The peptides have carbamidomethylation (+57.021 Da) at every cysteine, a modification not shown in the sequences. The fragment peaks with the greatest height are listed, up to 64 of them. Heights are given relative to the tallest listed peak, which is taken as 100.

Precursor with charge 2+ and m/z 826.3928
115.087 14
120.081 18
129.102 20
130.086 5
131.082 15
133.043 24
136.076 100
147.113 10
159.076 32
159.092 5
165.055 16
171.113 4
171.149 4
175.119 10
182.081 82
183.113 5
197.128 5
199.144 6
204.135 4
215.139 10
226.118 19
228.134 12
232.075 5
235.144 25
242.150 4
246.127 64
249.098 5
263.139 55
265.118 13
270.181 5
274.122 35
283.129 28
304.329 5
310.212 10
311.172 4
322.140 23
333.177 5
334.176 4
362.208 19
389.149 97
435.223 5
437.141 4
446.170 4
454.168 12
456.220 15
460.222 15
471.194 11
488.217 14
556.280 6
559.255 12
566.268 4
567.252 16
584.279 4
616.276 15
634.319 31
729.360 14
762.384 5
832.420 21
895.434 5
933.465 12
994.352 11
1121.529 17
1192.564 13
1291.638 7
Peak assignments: 182.081 is y1, 283.129 is y2, 274.122 is b2, 389.149 is b3, 488.217 is b4, 559.255 is b5, 616.276 is b6, 729.360 is b7, 265.118 is y2-H2O, 322.140 is y3-H2O, 435.223 is y4-H2O, 133.043 is a1, 246.127 is a2, 460.222 is a4, 131.082 is int. GT-CO, 159.076 is int. GT, 171.113 is int. VA, 228.134 is int. NI, 242.150 is int. IQ, 136.076 is Y immonium
Rank 1: CLDVAGIQGNGNIGTY 99%
Mods: only the fixed ones
Calculated monoisotopic mass: 1650.7672 Da
Error: +2.3 ppm
Explained intensity: 55%
Bonds covered: 8 of 15
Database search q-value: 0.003
Precursor neutral mass: 1650.771 Da
Termini: one end was not made by the enzyme

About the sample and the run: The proteins had been digested by trypsin. The measurements were made on Q Exactive.